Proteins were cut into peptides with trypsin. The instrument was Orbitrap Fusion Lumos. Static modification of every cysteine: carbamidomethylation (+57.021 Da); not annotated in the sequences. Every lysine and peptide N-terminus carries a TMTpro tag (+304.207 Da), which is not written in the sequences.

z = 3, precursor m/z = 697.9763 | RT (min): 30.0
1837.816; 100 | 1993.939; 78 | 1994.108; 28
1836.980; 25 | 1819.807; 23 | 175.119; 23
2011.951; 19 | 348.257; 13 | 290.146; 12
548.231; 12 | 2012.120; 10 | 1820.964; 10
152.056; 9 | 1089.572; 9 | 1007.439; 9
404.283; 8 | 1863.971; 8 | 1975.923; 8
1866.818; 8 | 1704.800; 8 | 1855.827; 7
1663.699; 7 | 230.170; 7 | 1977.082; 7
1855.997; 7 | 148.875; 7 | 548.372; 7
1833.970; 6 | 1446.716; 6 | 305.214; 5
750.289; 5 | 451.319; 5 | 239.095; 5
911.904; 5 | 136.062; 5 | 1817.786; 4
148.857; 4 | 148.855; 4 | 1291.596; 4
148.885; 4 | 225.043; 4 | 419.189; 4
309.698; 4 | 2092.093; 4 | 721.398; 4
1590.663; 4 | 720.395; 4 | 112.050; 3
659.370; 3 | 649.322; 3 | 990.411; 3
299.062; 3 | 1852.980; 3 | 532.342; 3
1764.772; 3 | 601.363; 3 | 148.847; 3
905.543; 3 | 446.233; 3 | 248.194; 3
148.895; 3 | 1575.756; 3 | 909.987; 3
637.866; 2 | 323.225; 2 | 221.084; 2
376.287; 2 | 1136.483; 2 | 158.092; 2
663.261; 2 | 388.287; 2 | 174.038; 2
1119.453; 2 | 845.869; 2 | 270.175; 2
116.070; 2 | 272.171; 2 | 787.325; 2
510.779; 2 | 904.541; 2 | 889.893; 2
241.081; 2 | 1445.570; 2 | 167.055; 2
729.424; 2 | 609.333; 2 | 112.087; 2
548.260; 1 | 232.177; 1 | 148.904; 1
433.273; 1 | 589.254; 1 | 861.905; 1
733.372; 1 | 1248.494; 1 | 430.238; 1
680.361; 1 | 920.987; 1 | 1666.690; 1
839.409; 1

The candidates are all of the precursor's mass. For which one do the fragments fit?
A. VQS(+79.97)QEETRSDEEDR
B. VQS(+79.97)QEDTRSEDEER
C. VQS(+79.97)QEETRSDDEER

Answer: A, VQS(+79.97)QEETRSDEEDR. Count of matched b and y ions: 10 for A, 5 for B and 8 for C.

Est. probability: 0.99
Annotated peaks:
immonium R-NH3: 112.09
y1-NH3: 158.09
y1: 175.12
y2: 290.15
cleaved tag: 305.21
a1: 376.29
b1: 404.28
y3: 419.19
b2: 532.34
y4: 548.23
b3-H3PO4: 601.36
y5: 663.26
b4-H3PO4: 729.42
y6: 750.29
y8-NH3: 990.41
y8: 1007.44
y9-NH3: 1119.45
y9: 1136.48
y10-NH3: 1248.49
b10-H3PO4: 1446.72
b11-H3PO4: 1575.76
y13-H3PO4: 1590.66
b12-H3PO4: 1704.80